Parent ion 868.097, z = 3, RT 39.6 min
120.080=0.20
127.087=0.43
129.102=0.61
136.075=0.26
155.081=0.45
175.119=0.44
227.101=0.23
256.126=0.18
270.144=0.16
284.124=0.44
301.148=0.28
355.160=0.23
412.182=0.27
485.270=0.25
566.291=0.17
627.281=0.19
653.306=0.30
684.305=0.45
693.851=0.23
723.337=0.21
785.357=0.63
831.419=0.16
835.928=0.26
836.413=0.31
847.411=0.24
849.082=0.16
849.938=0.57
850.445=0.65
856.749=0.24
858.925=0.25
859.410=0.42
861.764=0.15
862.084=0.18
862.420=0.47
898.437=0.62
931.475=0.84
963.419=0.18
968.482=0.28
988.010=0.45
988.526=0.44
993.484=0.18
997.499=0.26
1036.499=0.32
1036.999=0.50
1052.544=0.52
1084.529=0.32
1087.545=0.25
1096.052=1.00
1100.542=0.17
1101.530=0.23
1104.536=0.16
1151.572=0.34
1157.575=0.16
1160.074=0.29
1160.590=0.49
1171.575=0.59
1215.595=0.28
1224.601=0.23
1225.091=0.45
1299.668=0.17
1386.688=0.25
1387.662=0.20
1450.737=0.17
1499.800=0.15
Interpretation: GPEQSELYAQLSKSSVLTGGHEER
Chance of being right: 99%
Elemental formula: C110H176N32O41; Theoretical neutral mass: 2601.2671 Da; Explained intensity: 62%; Neutral mass: 2601.269 Da; Residues the ladder does not order: G1-P2, A9-Q10, G20-E23
Peak identities: 127.087 [a2], 136.075 [Y immonium], 155.081 [b2], 175.119 [y1], 227.101 [internal PE], 256.126 [a3], 284.124 [b3], 355.160 [internal PEQ], 412.182 [b4], 627.281 [y5], 684.305 [y6], 693.851 [y13^2], 723.337 [b7-H2O], 785.357 [y7], 849.938 [y16^2], 850.445 [y16^2 13C], 862.084 [precursor-H2O^3], 862.420 [precursor-NH3^3], 898.437 [y8], 931.475 [y17^2], 988.010 [y18^2], 997.499 [y9], 1052.544 [y19^2], 1084.529 [y10], 1087.545 [y20-NH3^2], 1096.052 [y20^2], 1151.572 [y21-NH3^2], 1160.074 [y21^2], 1171.575 [y11], 1215.595 [y22-H2O^2], 1224.601 [y22^2], 1299.668 [y12], 1386.688 [y13], 1499.800 [y14]

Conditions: Sample conditions: run type: standard. Fragmented by HCD. Sample: chemically synthesised peptides.